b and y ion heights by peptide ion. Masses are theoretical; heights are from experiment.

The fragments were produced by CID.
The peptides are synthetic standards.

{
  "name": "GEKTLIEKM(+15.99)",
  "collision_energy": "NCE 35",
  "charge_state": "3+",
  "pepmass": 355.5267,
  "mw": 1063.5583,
  "ms2": [[423.191, 100, "y3"], [529.298, 48, "b5"], [439.754, 47, "y7^2+"], [268.641, 36, "y4^2+"], [321.695, 29, "b6^2+"], [536.275, 25, "y4"], [265.153, 11, "b5^2+"], [187.071, 10, "b2"], [294.148, 6, "y2"], [450.263, 4, "b8^2+"], [325.183, 3, "y5^2+"], [315.166, 3, "b3"], [416.214, 3, "b4"], [166.053, 3, "y1"], [386.216, 2, "b7^2+"], [642.382, 2, "b6"], [504.276, 2, "y8^2+"], [212.099, 2, "y3^2+"], [375.707, 1, "y6^2+"], [208.611, 1, "b4^2+"], [649.359, 1, "y5"], [771.425, 1, "b7"], [750.407, 1, "y6"], [158.087, 1, "b3^2+"]]
}

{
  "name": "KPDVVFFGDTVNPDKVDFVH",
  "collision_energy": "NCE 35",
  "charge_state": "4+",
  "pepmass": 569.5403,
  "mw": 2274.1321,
  "ms2": [[721.849, 100, "y13^2+"], [686.387, 51, "b6"], [530.591, 43, "y14^3+"], [693.338, 39, "y12^2+"], [795.383, 26, "y14^2+"], [585.301, 25, "y10^2+"], [417.231, 24, "b7^2+"], [539.319, 23, "b5"], [553.779, 16, "b10^2+"], [553.951, 16, "b15^3+"], [535.767, 13, "y9^2+"], [445.742, 12, "b8^2+"], [635.825, 11, "y11^2+"], [833.456, 10, "b7"], [503.256, 9, "b9^2+"], [481.569, 9, "y13^3+"], [579.614, 8, "y15^3+"], [478.745, 6, "y8^2+"], [830.422, 5, "b15^2+"], [868.918, 5, "y15^2+"], [603.314, 5, "b11^2+"], [343.697, 5, "b6^2+"], [517.241, 4, "y4"], [440.250, 4, "b4"], [462.561, 4, "y12^3+"], [424.219, 3, "y11^3+"], [586.974, 3, "b16^3+"], [625.316, 3, "b17^3+"], [402.214, 2, "y3"], [890.477, 2, "b8"], [612.637, 2, "y16^3+"], [372.706, 1, "y6^2+"], [660.335, 1, "b12^2+"], [616.309, 1, "y5"], [744.404, 1, "y6"], [716.353, 1, "y19^3+"], [1005.504, 1, "b9"], [707.361, 1, "b19^3+"], [270.163, 1, "b5^2+"], [766.375, 1, "b14^2+"], [956.484, 1, "y8"], [226.155, 1, "b2"], [259.124, 1, "y4^2+"], [357.514, 1, "y9^3+"], [430.219, 1, "y7^2+"], [308.658, 1, "y5^2+"], [1106.552, 1, "b10"], [879.957, 1, "b16^2+"], [341.182, 1, "b3"], [255.145, 1, "y2"], [1060.539, 1, "b19^2+"], [645.660, 1, "y17^3+"], [1270.643, 1, "y11"], [1011.004, 1, "b18^2+"], [1070.526, 1, "y9"], [937.470, 1, "b17^2+"], [1205.620, 1, "b11"], [287.148, 1, "y7^3+"], [171.095, 1, "b3^2+"], [1025.500, 1, "y18^2+"], [248.806, 1, "y6^3+"], [1531.743, 1, "b14"], [1416.716, 1, "b13"], [1319.663, 1, "b12"]]
}

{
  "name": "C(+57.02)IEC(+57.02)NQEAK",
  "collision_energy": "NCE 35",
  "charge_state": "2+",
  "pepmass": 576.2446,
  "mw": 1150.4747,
  "ms2": [[878.367, 100, "y7"], [749.325, 41, "y6"], [403.165, 21, "b3"], [274.122, 20, "b2"], [589.294, 15, "y5"], [475.251, 13, "y4"], [1005.376, 10, "b8"], [934.339, 7, "b7"], [563.195, 7, "b4"], [218.150, 7, "y2"], [347.193, 6, "y3"], [439.687, 3, "y7^2+"], [805.297, 2, "b6"], [375.166, 2, "y6^2+"], [496.229, 2, "y8^2+"], [991.451, 2, "y8"], [677.238, 2, "b5"], [295.151, 1, "y5^2+"]]
}

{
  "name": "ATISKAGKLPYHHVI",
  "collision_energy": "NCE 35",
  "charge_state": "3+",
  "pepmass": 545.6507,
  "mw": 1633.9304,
  "ms2": [[702.891, 100, "b13^2+"], [731.930, 83, "y13^2+"], [675.388, 70, "y12^2+"], [383.206, 65, "y6^2+"], [765.404, 61, "y6"], [752.425, 40, "b14^2+"], [439.748, 31, "y7^2+"], [634.362, 27, "b12^2+"], [435.774, 23, "b9^2+"], [567.825, 23, "y10^2+"], [870.541, 21, "b9"], [631.872, 19, "y11^2+"], [757.457, 18, "b8"], [505.288, 11, "y4"], [501.303, 9, "b5"], [368.229, 9, "y3"], [231.170, 8, "y2"], [668.352, 8, "y5"], [532.306, 7, "y9^2+"], [878.488, 7, "y7"], [782.454, 6, "y14^2+"], [373.208, 6, "b4"], [173.092, 5, "b2"], [572.340, 5, "b6"], [484.300, 5, "b10^2+"], [629.362, 3, "b7"], [379.232, 3, "b8^2+"], [286.176, 2, "b3"], [315.184, 1, "b7^2+"], [1063.605, 1, "y9"], [334.679, 1, "y5^2+"], [1134.642, 1, "y10"], [251.155, 1, "b5^2+"], [253.148, 1, "y4^2+"], [1006.583, 1, "y8"], [1267.716, 1, "b12"], [1262.737, 1, "y11"], [1349.769, 1, "y12"]]
}

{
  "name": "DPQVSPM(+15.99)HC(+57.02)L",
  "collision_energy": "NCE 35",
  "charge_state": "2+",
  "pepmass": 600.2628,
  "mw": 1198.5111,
  "ms2": [[760.312, 100, "y6"], [673.280, 48, "y5"], [440.214, 43, "b4"], [527.246, 30, "b5"], [859.380, 20, "y7"], [534.716, 18, "b9^2+"], [341.146, 17, "b3"], [542.749, 17, "y9^2+"], [494.223, 10, "y8^2+"], [429.191, 7, "y3"], [337.143, 5, "y5^2+"], [576.227, 4, "y4"], [908.393, 4, "b8"], [771.334, 3, "b7"], [380.659, 3, "y6^2+"], [987.439, 3, "y8"], [292.133, 2, "y2"], [430.194, 2, "y7^2+"], [454.700, 1, "b8^2+"], [213.087, 1, "b2"], [1068.424, 1, "b9"], [624.299, 1, "b6"], [1084.491, 1, "y9"]]
}

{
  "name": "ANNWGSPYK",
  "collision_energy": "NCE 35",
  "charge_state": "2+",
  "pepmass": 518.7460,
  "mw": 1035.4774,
  "ms2": [[551.282, 100, "y5"], [851.405, 58, "y7"], [486.210, 53, "b4"], [407.229, 49, "y3"], [737.362, 39, "y6"], [494.261, 28, "y4"], [426.206, 23, "y7^2+"], [483.227, 21, "y8^2+"], [186.087, 19, "b2"], [630.263, 17, "b6"], [300.130, 12, "b3"], [890.379, 10, "b8"], [369.184, 8, "y6^2+"], [310.176, 8, "y2"], [543.231, 7, "b5"], [276.145, 2, "y5^2+"], [147.113, 2, "y1"], [727.316, 1, "b7"], [965.448, 1, "y8"]]
}

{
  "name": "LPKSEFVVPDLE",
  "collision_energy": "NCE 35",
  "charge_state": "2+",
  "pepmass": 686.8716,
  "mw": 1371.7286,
  "ms2": [[900.519, 100, "b8"], [473.224, 70, "y4"], [801.451, 23, "b7"], [572.293, 22, "y5"], [613.345, 9, "b11^2+"], [1112.599, 7, "b10"], [556.803, 7, "b10^2+"], [261.145, 5, "y2"], [630.330, 4, "y11^2+"], [555.314, 2, "b5"], [702.382, 2, "b6"], [1225.683, 2, "b11"], [818.429, 1, "y7"], [997.572, 1, "b9"], [671.361, 1, "y6"], [1162.599, 1, "y10"], [376.171, 1, "y3"], [1034.504, 1, "y9"], [339.239, 1, "b3"], [426.271, 1, "b4"], [450.763, 1, "b8^2+"], [1259.652, 1, "y11"], [947.472, 1, "y8"], [499.289, 1, "b9^2+"], [581.803, 1, "y10^2+"], [211.144, 1, "b2"], [401.229, 1, "b7^2+"]]
}

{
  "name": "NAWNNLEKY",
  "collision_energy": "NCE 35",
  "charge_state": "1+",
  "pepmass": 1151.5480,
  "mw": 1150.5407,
  "ms2": [[970.474, 100, "b8"], [713.337, 84, "b6"], [966.468, 78, "y7"], [780.389, 77, "y6"], [842.379, 63, "b7"], [666.346, 36, "y5"], [600.253, 27, "b5"], [1037.505, 26, "y8"], [552.303, 14, "y4"], [486.210, 11, "b4"], [372.167, 10, "b3"], [439.219, 8, "y3"]]
}

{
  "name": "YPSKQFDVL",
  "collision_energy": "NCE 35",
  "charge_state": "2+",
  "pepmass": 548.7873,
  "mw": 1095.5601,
  "ms2": [[483.240, 100, "b8^2+"], [467.256, 52, "y8^2+"], [836.451, 22, "y7"], [866.404, 21, "b7"], [433.706, 20, "b7^2+"], [965.473, 16, "b8"], [751.377, 9, "b6"], [261.123, 9, "b2"], [231.170, 7, "y2"], [933.504, 5, "y8"], [476.250, 4, "b4"], [604.309, 4, "b5"], [348.155, 2, "b3"], [749.419, 2, "y6"], [418.729, 2, "y7^2+"], [621.324, 2, "y5"], [493.266, 2, "y4"], [346.197, 1, "y3"], [376.192, 1, "b6^2+"]]
}

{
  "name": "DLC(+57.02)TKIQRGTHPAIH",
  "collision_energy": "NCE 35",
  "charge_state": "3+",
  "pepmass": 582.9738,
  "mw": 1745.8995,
  "ms2": [[796.422, 100, "b14^2+"], [739.880, 43, "b13^2+"], [759.902, 32, "y13^2+"], [565.315, 28, "y10^2+"], [655.835, 26, "b11^2+"], [574.310, 21, "y5"], [679.886, 13, "y12^2+"], [437.251, 12, "y4"], [508.271, 7, "b8^2+"], [508.773, 7, "y9^2+"], [731.376, 6, "b6"], [269.161, 5, "y2"], [629.362, 5, "y11^2+"], [732.379, 5, "y7"], [536.782, 3, "b9^2+"], [490.197, 3, "b4"], [389.149, 3, "b3"], [618.292, 3, "b5"], [704.362, 3, "b12^2+"], [675.357, 2, "y6"], [229.118, 2, "b2"], [444.744, 2, "y8^2+"], [340.198, 1, "y3"], [859.434, 1, "b7"], [816.444, 1, "y14^2+"], [366.191, 1, "b6^2+"], [219.129, 1, "y4^2+"], [587.306, 1, "b10^2+"], [338.182, 1, "y6^2+"], [1310.663, 1, "b11"], [430.221, 1, "b7^2+"], [888.480, 1, "y8"], [1173.604, 1, "b10"], [1016.538, 1, "y9"], [287.658, 1, "y5^2+"], [1015.535, 1, "b8"], [1129.623, 1, "y10"], [1072.557, 1, "b9"], [1257.717, 1, "y11"], [1358.765, 1, "y12"]]
}

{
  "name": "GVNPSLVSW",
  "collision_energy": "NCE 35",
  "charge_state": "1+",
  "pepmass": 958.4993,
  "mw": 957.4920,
  "ms2": [[667.377, 100, "b7"], [754.409, 52, "b8"], [688.366, 44, "y6"], [568.309, 37, "b6"], [802.409, 17, "y7"], [504.282, 1, "y4"], [455.225, 1, "b5"], [368.193, 1, "b4"], [391.198, 1, "y3"], [292.129, 1, "y2"], [591.314, 1, "y5"], [271.140, 1, "b3"], [901.478, 1, "y8"]]
}